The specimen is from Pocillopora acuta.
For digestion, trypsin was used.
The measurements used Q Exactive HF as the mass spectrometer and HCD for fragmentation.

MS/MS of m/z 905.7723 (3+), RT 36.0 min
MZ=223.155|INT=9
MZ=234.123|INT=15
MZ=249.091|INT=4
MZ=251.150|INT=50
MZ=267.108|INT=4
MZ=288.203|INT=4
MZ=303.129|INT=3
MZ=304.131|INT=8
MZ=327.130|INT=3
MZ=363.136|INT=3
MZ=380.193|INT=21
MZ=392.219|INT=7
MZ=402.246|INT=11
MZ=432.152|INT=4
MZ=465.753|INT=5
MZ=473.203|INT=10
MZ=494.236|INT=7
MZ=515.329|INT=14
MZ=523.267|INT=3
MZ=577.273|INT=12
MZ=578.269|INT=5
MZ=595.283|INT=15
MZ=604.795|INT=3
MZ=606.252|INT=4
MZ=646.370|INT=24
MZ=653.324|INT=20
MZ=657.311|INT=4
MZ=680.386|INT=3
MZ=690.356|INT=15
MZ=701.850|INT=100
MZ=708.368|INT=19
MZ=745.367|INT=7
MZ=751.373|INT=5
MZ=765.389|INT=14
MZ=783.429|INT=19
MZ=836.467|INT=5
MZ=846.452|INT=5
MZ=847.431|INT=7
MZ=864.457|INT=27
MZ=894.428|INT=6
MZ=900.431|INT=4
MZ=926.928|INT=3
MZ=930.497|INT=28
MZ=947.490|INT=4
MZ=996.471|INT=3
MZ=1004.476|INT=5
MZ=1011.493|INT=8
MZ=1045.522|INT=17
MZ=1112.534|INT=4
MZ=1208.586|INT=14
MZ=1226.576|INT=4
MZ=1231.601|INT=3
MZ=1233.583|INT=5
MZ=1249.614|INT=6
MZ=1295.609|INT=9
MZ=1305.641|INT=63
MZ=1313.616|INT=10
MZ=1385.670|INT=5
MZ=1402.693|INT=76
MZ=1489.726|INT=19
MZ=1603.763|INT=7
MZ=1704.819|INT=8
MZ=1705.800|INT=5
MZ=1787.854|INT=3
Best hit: LHENTIGVM(+15.99)TNSPPYDFHMLNLR
How sure: 0.99
Formula: C119H183N33O36S2
Calculated monoisotopic mass: 2714.2945 Da
Share of listed intensity explained: 92%
Precursor neutral mass: 2714.295 Da
Marked peaks:
288.203  y2
402.246  y3
515.329  y4
646.370  y5
783.429  y6
392.219  y6²⁺
930.497  y7
465.753  y7²⁺
1045.522  y8
523.267  y8²⁺
1208.586  y9
604.795  y9²⁺
1305.641  y10
653.324  y10²⁺
1402.693  y11
701.850  y11²⁺
1489.726  y12
745.367  y12²⁺
1603.763  y13
1704.819  y14
1004.476  y17²⁺
251.150  b2
380.193  b3
494.236  b4
595.283  b5
708.368  b6
765.389  b7
864.457  b8
1011.493  b9
1112.534  b10
1226.576  b11
1313.616  b12
657.311  b12²⁺
1385.670  y11-NH3
1787.854  y15-CH4SO
577.273  b5-H2O
690.356  b6-H2O
846.452  b8-H2O
847.431  b8-NH3
947.490  b9-CH4SO
1249.614  b12-CH4SO
1295.609  b12-H2O
223.155  a2
836.467  a8
249.091  int M(+15.99)T
267.108  int HE
303.129  int TNS
304.131  int GVM(+15.99)
363.136  int M(+15.99)TN
473.203  int PPYD